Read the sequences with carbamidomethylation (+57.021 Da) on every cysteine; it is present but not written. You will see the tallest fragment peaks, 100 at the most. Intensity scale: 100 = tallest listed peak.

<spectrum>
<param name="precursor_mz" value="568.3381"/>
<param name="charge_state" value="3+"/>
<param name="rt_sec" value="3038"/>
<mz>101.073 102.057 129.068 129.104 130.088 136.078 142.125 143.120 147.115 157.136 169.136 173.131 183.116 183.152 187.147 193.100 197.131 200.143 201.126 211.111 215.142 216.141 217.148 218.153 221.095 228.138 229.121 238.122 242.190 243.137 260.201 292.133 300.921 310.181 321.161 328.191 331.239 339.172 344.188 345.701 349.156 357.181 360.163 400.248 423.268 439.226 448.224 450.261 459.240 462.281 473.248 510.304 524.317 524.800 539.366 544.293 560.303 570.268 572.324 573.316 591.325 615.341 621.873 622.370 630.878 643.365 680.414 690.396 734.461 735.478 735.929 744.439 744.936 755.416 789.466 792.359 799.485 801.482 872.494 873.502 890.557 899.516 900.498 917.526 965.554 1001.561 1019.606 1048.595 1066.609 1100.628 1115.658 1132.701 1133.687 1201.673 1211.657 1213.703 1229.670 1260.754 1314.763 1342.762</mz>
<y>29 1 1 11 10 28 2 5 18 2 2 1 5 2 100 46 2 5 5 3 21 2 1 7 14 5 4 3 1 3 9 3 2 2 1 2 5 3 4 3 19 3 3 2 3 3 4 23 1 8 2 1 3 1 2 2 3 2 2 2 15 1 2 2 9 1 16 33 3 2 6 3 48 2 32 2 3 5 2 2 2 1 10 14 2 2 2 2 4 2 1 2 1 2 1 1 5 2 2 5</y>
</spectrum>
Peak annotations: y1 +K (147.12) | y2 +I (260.20) | y3 +Y (423.27) | y4 +T (524.32) | y6 +PI (734.46) | y7 +R (890.56) | y8 +E (1019.61) | y8++ (510.30) | y9 +L (1132.70) | y10 +Q (1260.75) | y10++ (630.88) | y11++ +V (680.41) | y12++ +E (744.94) | y13++ +L (801.48) | b2 +TL (215.14) | b3 +E (344.19) | b9 (1066.61) | y1-H2O (129.10) | y1-NH3 (130.09) | y2-H2O (242.19) | y9-NH3 (1115.66) | y10-H2O++ (621.87) | y10-NH3++ (622.37) | y12-H2O++ (735.93) | b2-H2O (197.13) | b9-H2O (1048.60) | b9-H2O++ (524.80) | a2 (187.15) | int. VQ-CO (200.14) | int. EV-CO (201.13) | int. EV-H2O (211.11) | int. VQ (228.14) | int. EV (229.12) | int. LE (243.14) | int. EVQ-H2O (339.17) | int. EVQ (357.18) | imm. Q (101.07) | imm. E (102.06) | imm. Y (136.08)
Leading candidate: TLEVQLERPITYIK
Posterior probability: 0.99
Calculated monoisotopic mass: 1701.9665 Da
Error: +15.2 ppm
Matched intensity: 53%
Observed mass: 1701.992 Da
Probable second peptide in the scan: GYQVVEMIAK, 2+, precursor 569.31. Ions: y2 (218.15) | b2 (221.10) | y3 (331.24) | b3 (349.16) | b4 (448.22) | y4 (462.28) | y5 (591.33) | y6 (690.40) | y7 (789.47) | y8 (917.53)

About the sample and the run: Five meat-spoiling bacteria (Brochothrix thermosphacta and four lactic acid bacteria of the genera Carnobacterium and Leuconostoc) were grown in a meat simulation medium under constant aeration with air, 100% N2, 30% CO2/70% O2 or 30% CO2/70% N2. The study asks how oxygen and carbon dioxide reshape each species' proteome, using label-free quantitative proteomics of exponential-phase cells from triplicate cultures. Sample conditions: material: bacterial cells; medium: meat simulation medium; time: exponential growth phase. Cleaved with trypsin. These are HCD spectra acquired on Q Exactive HF-X.